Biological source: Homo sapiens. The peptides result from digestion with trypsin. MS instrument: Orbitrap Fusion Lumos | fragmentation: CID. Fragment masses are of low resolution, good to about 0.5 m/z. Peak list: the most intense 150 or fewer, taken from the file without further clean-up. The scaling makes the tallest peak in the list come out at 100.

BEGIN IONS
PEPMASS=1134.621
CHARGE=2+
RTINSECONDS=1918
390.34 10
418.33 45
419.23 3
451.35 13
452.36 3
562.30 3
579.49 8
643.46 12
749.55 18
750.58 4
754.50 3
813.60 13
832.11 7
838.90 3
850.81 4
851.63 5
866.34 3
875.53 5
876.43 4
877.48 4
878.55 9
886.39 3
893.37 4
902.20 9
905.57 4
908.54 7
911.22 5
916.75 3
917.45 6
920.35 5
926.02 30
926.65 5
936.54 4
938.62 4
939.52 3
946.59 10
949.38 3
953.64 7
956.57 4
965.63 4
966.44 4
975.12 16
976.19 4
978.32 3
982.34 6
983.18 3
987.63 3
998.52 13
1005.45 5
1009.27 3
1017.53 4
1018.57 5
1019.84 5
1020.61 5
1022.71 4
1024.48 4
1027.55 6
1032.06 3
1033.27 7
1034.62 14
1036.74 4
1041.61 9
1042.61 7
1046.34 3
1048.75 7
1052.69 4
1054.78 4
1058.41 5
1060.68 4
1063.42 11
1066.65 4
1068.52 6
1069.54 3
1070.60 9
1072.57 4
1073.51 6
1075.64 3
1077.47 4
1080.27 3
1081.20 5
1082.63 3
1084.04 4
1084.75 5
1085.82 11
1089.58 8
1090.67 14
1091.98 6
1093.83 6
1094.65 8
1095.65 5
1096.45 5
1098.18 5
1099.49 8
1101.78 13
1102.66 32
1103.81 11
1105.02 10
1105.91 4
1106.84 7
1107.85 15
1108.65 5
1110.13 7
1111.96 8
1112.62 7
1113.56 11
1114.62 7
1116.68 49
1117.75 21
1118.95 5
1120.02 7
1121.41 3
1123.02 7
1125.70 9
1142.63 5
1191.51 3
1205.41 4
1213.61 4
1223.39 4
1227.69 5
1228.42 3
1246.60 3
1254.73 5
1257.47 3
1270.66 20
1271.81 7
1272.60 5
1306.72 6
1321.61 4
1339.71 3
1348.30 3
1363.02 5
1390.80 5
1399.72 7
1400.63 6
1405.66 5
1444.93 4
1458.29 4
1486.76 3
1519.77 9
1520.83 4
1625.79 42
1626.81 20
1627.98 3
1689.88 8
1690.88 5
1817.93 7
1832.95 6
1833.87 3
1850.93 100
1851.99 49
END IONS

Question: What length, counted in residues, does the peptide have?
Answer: The peptide is 15 residues long.

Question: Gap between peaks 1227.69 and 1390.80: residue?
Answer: They sit 163.11 apart, and that matches tyrosine (Y) (residue mass 163.06).

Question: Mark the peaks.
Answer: 1850.93 y14, 1851.99 y14 isotope, 418.33 b1, 1625.79 y12, 926.02 y14²⁺, 1626.81 y12 isotope, 1270.66 y9, 749.55 y4, 451.35 y1, 813.60 y12²⁺, 998.52 b6, 643.46 b3, 390.34 a1, 1041.61 y6, 1125.70 precursor-H2O²⁺, 878.55 y5, 1519.77 b11, 579.49 y2, 1689.88 b13, 1399.72 y10, 1817.93 b14, 1271.81 y9 isotope, 1042.61 y6 isotope, 1400.63 y10 isotope, 1832.95 y14-H2O, 1390.80 b10, 1142.63 y7, 1227.69 b9, 1690.88 b13 isotope, 1213.61 y8, 1520.83 b11 isotope, 750.58 y4 isotope, 419.23 b1 isotope, 452.36 y1 isotope

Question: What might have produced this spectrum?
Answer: (+304.21)-IPQPEEGATYEGIQK(+304.21)
Confidence: fairly high, 95%

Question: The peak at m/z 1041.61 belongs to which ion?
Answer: m/z 1041.61 represents y6, namely the last 6 residues (YEGIQK), charge 1+.

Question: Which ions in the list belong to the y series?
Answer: y1, y2, y4, y5, y6, y7, y8, y9, y10, y12 and y14.

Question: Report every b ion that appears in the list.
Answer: b1, b3, b6, b9, b10, b11, b13 and b14.

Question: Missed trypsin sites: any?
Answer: No site was missed.